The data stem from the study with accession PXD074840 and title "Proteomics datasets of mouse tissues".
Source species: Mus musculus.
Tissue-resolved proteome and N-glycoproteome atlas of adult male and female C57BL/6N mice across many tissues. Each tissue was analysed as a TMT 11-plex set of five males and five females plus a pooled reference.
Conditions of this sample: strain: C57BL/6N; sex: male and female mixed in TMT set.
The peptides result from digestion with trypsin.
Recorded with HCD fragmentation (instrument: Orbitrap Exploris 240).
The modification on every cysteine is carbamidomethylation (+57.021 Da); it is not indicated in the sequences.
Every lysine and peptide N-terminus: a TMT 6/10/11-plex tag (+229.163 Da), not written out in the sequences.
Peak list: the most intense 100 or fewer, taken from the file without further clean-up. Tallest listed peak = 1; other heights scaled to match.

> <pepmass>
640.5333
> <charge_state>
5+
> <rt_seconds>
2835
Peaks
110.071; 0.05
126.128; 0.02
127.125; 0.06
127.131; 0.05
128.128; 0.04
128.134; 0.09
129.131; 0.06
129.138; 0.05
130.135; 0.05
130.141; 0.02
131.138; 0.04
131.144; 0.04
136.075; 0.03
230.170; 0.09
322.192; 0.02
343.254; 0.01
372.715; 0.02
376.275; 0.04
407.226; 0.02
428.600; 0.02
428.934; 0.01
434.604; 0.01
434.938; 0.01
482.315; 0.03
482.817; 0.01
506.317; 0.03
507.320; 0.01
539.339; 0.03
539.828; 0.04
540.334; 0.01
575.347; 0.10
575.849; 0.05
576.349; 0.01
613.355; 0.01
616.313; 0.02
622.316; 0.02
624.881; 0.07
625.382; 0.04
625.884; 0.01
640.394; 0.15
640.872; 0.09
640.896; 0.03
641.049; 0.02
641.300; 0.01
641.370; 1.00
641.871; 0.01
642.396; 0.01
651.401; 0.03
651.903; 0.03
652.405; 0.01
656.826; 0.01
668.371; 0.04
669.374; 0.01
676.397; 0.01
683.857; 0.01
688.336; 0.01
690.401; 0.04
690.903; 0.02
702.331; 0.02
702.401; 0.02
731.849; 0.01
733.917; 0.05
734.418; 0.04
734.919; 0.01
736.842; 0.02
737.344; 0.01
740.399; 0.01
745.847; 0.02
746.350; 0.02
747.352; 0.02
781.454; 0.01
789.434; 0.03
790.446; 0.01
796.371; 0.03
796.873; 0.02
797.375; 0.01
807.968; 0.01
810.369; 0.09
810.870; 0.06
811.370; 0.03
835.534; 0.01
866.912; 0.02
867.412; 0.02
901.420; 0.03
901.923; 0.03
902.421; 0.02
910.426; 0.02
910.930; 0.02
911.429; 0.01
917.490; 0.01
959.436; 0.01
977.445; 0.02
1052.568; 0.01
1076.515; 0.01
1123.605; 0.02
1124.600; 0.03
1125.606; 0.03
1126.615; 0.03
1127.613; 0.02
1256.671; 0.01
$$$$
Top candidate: FHTVRDEECSELSMVADKTEK
Confidence: 99%
Chemical formula: C128[13C]12H227N32[15N]3O45S2
Theoretical neutral mass: 3197.6305 Da
Mass error: -0.1 ppm
Matched intensity: 44%
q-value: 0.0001
Observed mass: 3197.630 Da
Residues the ladder does not order: F1-E8, K18-E20
Ions assigned: y6++ at 575.347; reporter at 128.134; b11++ at 810.369; cleaved tag at 230.170; y7++ at 624.881; b11++ M+1 at 810.870; reporter at 127.125; reporter at 129.131; imm. H at 110.071; y6++ M+1 at 575.849; reporter at 130.135; y9++ at 733.917; reporter at 127.131; reporter at 129.138; reporter at 128.128; y9++ M+1 at 734.418; y7++ M+1 at 625.382; y1 at 376.275; reporter at 131.144; reporter at 131.138; y8++ at 690.401; y5++ at 539.828; b13-H2O++ at 901.420; y4++ at 482.315; b13-H2O++ M+1 at 901.923; b11++ M+2 at 811.370; reporter at 130.141; b10++ at 745.847; b8++ at 622.316; b13++ at 910.426; b12++ M+1 at 867.412; reporter at 126.128; b12++ at 866.912; b10-H2O++ at 736.842; b9++ at 702.331; b13-H2O++ M+2 at 902.421; b13++ M+1 at 910.930; y8++ M+1 at 690.903; b10++ M+1 at 746.350; y5++ M+1 at 540.334; b10-H2O++ M+1 at 737.344; y9++ M+2 at 734.919; y10-H2O++ at 781.454; y4++ M+1 at 482.817; y7++ M+2 at 625.884; b13++ M+2 at 911.429; y6++ M+2 at 576.349